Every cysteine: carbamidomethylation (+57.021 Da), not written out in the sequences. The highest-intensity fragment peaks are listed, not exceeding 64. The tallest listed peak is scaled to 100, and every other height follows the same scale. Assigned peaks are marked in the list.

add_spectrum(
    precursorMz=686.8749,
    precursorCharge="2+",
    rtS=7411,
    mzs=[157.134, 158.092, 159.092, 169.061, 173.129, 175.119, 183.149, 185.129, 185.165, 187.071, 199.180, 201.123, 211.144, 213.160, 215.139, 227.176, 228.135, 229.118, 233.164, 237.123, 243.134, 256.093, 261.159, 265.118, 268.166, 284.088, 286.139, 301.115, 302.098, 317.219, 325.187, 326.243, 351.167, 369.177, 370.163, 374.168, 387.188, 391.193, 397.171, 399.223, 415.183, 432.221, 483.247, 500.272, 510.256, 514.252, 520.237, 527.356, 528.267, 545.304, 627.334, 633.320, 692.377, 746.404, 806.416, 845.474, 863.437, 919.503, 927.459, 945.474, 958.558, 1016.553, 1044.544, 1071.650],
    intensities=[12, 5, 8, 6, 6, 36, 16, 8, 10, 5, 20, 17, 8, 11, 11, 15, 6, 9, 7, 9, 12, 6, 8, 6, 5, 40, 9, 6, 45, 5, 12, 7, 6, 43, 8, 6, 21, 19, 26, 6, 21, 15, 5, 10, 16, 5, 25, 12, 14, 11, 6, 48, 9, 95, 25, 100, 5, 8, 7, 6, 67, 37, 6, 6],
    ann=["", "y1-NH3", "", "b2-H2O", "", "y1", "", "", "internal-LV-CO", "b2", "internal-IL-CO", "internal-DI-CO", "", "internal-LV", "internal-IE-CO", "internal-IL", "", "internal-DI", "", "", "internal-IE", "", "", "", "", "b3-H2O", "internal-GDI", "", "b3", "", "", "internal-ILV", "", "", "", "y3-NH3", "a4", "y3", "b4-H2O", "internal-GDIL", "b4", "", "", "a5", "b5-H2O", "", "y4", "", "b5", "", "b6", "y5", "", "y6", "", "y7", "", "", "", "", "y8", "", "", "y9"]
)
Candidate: EGDILVLIESER
Chance of being right: 99%
Molecular formula: C59H101N15O22
Calculated mass: 1371.7246 Da
Mass error: +7.8 ppm
Matched intensity: 69%
Backbone bonds with an ion: 9 of 11
Neutral mass: 1371.735 Da

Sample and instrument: The protease used was trypsin. Which instrument? Q Exactive.